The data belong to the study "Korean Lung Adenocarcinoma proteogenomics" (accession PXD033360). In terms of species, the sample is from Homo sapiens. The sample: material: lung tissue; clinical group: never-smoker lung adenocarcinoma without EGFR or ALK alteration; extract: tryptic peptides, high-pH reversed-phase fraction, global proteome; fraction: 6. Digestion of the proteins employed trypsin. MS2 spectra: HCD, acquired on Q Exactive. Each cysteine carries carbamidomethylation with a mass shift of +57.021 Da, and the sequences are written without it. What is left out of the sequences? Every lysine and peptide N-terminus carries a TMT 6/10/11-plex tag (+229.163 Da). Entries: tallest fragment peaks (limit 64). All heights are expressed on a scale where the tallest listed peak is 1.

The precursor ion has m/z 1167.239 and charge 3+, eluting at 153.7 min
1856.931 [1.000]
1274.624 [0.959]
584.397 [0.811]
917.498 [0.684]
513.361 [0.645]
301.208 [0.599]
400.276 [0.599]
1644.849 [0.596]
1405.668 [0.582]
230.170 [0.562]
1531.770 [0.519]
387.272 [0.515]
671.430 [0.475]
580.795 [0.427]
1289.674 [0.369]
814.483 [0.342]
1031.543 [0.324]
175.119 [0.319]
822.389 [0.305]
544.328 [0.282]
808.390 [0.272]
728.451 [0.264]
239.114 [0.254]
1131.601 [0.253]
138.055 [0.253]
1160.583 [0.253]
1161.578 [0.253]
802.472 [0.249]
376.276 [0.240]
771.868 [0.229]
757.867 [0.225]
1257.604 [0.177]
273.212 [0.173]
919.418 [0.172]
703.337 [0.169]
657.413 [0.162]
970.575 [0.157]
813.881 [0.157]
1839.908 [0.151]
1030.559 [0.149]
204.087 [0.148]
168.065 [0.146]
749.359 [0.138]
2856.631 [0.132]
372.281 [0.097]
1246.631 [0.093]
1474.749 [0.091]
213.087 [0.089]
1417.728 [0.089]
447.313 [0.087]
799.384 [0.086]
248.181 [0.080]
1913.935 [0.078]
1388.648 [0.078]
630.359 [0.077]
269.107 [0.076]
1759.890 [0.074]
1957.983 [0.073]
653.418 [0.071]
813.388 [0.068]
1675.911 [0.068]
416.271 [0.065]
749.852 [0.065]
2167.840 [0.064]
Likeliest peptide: AVLASMDNENMHTPDIGGQGTTSEAIQDVIR
Est. probability: 99%
PTMs: only the fixed ones
Chemical formula: C142[13C]4H240N41[15N]O53S2
Calculated mass: 3498.6922 Da
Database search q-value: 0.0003
Protein match: Isocitrate dehydrogenase [NAD] subunit gamma, mitochondrial (IDH3G, P51553)
Location: 351-381
Precursor neutral mass: 3498.695 Da
Residues the ladder does not order: G20-T21, S23-E24, A25-I26, Q27-D28, V29-I30
Assignments: 175.119 y1, 213.087 internal PD, 230.170 whole tag, 239.114 internal HT, 269.107 internal MH, 273.212 a1, 301.208 b1, 372.281 a2, 387.272 y3, 400.276 b2, 513.361 b3, 584.397 b4, 630.359 y5, 653.418 b5-H2O, 671.430 b5, 771.868 b12²⁺, 802.472 b6, 813.388 b13-H2O²⁺, 813.881 b13-NH3²⁺, 814.483 y7, 822.389 b13²⁺, 917.498 b7, 919.418 b15-H2O²⁺, 1030.559 y9, 1031.543 b8, 1131.601 y10, 1160.583 b9, 1161.578 b9+i, 1246.631 a10, 1257.604 b10-NH3, 1274.624 b10, 1289.674 y12, 1388.648 b11-NH3, 1405.668 b11, 1417.728 y13, 1474.749 y14, 1531.770 y15, 1644.849 y16, 1759.890 y17, 1839.908 y18-NH3, 1856.931 y18, 1957.983 y19